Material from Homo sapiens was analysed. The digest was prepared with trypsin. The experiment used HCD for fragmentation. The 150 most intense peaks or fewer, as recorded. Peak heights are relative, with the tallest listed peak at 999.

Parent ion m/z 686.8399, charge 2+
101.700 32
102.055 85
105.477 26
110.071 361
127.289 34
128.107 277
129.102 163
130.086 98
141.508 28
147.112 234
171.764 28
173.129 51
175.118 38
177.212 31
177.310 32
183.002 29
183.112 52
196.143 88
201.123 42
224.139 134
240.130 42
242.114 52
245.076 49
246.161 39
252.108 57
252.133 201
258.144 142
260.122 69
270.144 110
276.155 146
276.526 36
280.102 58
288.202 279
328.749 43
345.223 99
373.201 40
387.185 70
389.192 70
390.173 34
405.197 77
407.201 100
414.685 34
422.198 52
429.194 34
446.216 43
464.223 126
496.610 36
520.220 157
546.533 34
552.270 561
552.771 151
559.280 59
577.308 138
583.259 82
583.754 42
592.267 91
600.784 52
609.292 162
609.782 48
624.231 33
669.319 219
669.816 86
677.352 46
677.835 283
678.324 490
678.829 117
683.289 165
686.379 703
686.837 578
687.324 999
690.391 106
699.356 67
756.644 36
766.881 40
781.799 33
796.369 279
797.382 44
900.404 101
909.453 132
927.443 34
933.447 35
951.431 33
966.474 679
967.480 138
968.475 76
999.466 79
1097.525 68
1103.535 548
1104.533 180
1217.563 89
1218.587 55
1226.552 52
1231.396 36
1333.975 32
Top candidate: (ac)-INHGILYDEEK
Probability: 0.99
Close rivals: nothing close
Precursor mass error: -1.3 ppm
Matched intensity: 61%
Neutral mass: 1371.665 Da
Residues the ladder does not order: none
Explained peaks:
* 102.055 = Imm-E
* 110.071 = Imm-H
* 128.107 = a1
* 129.102 = y1-H2O
* 130.086 = y1-NH3
* 147.112 = y1
* 245.076 = internal DE
* 252.108 = internal NH
* 252.133 = b2-H2O
* 258.144 = y2-H2O
* 270.144 = b2
* 276.155 = y2
* 387.185 = y3-H2O
* 389.192 = b3-H2O
* 390.173 = b3-NH3
* 405.197 = y3
* 407.201 = b3
* 446.216 = b4-H2O
* 464.223 = b4
* 520.220 = y4
* 552.270 = y9(2+)
* 552.771 = y9(2+) isotope
* 577.308 = b5
* 600.784 = y10-NH3(2+)
* 609.292 = y10(2+)
* 677.835 = precursor-H2O(2+)
* 678.324 = precursor-NH3(2+)
* 678.829 = precursor-NH3(2+) isotope
* 683.289 = y5
* 686.837 = precursor(2+)
* 690.391 = b6
* 796.369 = y6
* 909.453 = y7
* 966.474 = y8
* 967.480 = y8 isotope
* 1097.525 = b9
* 1103.535 = y9
* 1104.533 = y9 isotope